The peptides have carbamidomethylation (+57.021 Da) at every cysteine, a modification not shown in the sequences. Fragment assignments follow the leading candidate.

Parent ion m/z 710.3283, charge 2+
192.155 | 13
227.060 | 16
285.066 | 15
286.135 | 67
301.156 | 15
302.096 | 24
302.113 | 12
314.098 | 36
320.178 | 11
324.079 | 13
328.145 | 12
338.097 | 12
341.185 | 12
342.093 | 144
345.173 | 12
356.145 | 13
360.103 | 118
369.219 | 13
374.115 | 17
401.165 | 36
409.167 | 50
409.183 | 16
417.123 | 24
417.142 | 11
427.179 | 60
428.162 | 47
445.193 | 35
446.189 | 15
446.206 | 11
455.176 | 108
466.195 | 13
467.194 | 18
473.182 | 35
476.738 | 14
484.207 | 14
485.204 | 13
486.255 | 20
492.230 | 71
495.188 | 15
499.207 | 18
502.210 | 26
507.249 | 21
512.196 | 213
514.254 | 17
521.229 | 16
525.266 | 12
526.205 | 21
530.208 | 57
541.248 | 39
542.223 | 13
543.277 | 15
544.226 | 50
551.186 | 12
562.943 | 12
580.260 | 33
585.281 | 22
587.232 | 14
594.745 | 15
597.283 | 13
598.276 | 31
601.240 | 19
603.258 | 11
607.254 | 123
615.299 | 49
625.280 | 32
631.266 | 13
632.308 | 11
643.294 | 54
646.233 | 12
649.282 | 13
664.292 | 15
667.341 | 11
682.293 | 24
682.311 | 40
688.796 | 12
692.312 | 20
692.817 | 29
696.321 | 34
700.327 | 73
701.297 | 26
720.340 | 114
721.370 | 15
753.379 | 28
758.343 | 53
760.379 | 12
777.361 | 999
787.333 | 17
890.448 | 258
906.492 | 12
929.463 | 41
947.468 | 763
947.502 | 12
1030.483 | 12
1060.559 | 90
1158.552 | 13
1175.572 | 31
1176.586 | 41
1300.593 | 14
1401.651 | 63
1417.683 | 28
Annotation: y4 = 492.230, y5 +D = 607.254, y6 +L = 720.340, y7 +G = 777.361, y8 +L = 890.448, y9 +G = 947.468, y10 +L = 1060.559, y11 +D = 1175.572, b3 +EDD = 360.103, b4 +L = 473.182, b5 +G = 530.208, b6 +L = 643.294, y3-H2O = 345.173, y9-H2O = 929.463, y11-NH3 = 1158.552, b3-H2O = 342.093, b4-H2O = 455.176, b5-H2O = 512.196, b6-H2O = 625.280, b7-H2O = 682.311, a4 = 445.193, a5 = 502.210, a6 = 615.299, DDLG internal = 401.165, y11 iso1 = 1176.586
Peptide: EDDLGLGLDEESK [confident]
Mods: none | Molecular formula: C58H94N14O27 | Theoretical neutral mass: 1418.6413 Da | Precursor mass error: +0.5 ppm | Matched intensity: 69% | Cleavages seen: 8 of 12 | Neutral mass: 1418.642 Da

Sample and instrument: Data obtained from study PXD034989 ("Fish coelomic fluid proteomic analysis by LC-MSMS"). Digestion was done with trypsin. Instrument used: timsTOF Pro.